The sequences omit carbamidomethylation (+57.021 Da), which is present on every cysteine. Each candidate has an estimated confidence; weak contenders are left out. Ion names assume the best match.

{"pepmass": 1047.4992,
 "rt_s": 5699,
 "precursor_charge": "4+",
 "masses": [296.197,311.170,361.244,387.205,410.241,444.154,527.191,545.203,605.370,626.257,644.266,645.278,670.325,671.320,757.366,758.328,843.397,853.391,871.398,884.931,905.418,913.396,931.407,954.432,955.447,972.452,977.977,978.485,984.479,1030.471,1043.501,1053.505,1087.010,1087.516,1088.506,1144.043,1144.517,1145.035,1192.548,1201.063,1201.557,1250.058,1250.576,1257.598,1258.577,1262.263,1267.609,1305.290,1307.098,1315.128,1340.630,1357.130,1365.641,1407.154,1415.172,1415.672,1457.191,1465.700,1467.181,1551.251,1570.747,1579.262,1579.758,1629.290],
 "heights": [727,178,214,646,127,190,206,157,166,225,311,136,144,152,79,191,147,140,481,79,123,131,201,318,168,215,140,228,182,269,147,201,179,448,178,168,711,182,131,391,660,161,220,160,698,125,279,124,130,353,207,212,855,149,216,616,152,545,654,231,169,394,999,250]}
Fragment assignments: y_3 = 361.244 | y_5 = 605.370 | y_14++ = 884.931 | y_15++ = 977.977 | y_16++ = 1043.501 | y_17++ = 1087.010 | y_18++ = 1144.043 | y_19++ = 1201.063 | y_20++ = 1258.577 | y_21++ = 1315.128 | y_22++ = 1365.641 | y_23++ = 1415.172 | y_24++ = 1465.700 | y_27++ = 1579.262 | y_33+++ = 1267.609 | y_34+++ = 1305.290 | b_3 = 387.205 | b_6 = 670.325 | b_8 = 931.407 | b_9 = 1030.471 | b_11 = 1144.517 | b_12 = 1257.598 | y_19-NH3++ = 1192.548 | y_20-NH3++ = 1250.058 | y_22-NH3++ = 1357.130 | y_24-NH3++ = 1457.191 | y_27-NH3++ = 1570.747 | b_8-H2O = 913.396 | b_13-H2O = 1340.630 | int PADC = 444.154 | int PADCT = 545.203 | y_15++ isotope = 978.485 | y_17++ isotope = 1087.516 | y_19++ isotope = 1201.557 | y_23++ isotope = 1415.672 | y_27++ isotope = 1579.758
Best match: ICLPADCTVGGITVTLDNNSMWNEFYHRSTEMILTK (very strong)
Modified residues: only the fixed ones | Molecular formula: C181H284N48O58S4 | Monoisotopic mass: 4185.9632 Da | Residues whose order the peaks leave open: I1-C2, P4-D6, C7-T8, N23-E31, M32-I33, L34-K36

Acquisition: Sample from Homo sapiens. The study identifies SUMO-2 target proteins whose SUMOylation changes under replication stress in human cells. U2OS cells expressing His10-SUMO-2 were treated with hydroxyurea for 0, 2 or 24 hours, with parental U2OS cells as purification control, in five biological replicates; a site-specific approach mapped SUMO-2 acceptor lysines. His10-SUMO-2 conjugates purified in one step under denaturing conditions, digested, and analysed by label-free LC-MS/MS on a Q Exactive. The sample: strain: U2OS; treatment: hydroxyurea; time: 24 h; extract: His10-SUMO-2 conjugate purification (denaturing). The digestion used trypsin. Fragmented using HCD.